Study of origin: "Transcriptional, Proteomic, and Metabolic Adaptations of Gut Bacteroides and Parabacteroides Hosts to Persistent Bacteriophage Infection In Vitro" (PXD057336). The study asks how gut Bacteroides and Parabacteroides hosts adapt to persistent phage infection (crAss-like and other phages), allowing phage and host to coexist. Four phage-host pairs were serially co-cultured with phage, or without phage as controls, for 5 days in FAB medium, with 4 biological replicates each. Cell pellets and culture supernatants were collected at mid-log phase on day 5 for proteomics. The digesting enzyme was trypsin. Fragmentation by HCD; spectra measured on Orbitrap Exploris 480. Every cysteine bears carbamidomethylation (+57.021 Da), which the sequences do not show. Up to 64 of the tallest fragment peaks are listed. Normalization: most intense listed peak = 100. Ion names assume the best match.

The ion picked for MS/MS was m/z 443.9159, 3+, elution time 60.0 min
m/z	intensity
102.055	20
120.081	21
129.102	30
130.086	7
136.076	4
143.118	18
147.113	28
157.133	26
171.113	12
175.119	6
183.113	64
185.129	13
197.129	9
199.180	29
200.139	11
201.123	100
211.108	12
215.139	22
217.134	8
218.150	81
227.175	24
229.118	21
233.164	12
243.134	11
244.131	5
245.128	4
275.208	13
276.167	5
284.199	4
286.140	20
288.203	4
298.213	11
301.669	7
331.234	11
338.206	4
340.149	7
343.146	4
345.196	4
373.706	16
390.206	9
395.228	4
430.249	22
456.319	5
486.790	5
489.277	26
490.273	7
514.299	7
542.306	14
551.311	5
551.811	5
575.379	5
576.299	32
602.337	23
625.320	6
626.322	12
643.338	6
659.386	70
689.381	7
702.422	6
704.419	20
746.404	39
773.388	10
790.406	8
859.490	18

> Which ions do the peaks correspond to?
102.055	a1
129.102	y1-H2O
130.086	y1-NH3
147.113	y1
201.123	a2
211.108	b2-H2O
229.118	b2
275.208	y2
284.199	internal-ILG
340.149	b3-H2O
345.196	y6++
373.706	y7++
430.249	y8++
486.790	y9++
542.306	y10-H2O++
551.311	y10++
551.811	y10++ iso1
576.299	y5
689.381	y6
746.404	y7
859.490	y8

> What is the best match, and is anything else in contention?
  EVEILGLGEDKK | 99%

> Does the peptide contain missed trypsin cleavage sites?
The missed-cleavage count is 1, with no cut after K11.

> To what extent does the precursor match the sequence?
Calc. m/z 443.9135, error +5.3 ppm.